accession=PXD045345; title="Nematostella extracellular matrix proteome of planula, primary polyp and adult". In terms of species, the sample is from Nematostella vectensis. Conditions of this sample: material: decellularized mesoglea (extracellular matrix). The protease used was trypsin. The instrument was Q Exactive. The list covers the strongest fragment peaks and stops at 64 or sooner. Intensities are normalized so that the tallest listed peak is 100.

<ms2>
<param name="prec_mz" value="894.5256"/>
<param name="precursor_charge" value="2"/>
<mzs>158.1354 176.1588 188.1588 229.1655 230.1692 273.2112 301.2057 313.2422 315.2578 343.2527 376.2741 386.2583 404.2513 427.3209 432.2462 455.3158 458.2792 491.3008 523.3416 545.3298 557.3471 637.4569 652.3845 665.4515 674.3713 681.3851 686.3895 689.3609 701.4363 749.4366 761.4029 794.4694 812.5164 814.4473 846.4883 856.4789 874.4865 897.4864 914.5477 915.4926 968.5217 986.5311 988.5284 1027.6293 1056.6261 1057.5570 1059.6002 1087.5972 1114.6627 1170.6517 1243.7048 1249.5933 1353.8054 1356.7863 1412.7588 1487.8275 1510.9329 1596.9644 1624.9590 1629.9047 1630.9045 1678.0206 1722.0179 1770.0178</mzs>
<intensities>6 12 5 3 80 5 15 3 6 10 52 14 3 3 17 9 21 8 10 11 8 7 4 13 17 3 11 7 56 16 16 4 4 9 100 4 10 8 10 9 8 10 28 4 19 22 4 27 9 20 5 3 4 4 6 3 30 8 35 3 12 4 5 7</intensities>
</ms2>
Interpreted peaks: 376.2741 -> y1, 491.3008 -> y2, 701.4363 -> y4, 914.5477 -> y6, 1027.6293 -> y7, 1114.6627 -> y8, 1243.7048 -> y9, 1356.7863 -> y10, 1487.8275 -> y11, 301.2057 -> b1, 432.2462 -> b2, 545.3298 -> b3, 674.3713 -> b4, 761.4029 -> b5, 874.4865 -> b6, 988.5284 -> b7, 1087.5972 -> b8, 1412.7588 -> b11, 856.4789 -> b6-H2O, 273.2112 -> a1, 404.2513 -> a2, 846.4883 -> a6, 1059.6002 -> a8, 230.1692 -> intact tag
Best hit: [+229.1629]-AMLESINVPLDK[+229.1629]
Assignment confidence: high
Formula: C74[13C]8H140N16[15N]2O23S | Calculated monoisotopic mass: 1787.0269 Da | Precursor mass error: +5.5 ppm | Bonds covered: 10 of 11 | Source protein: Tyrosine--tRNA ligase (NEMVEDRAFT_v1g217910, A7SV20) | Residues: 108-119 | Protein's organism: Nematostella vectensis | Residues the ladder does not order: P9-L10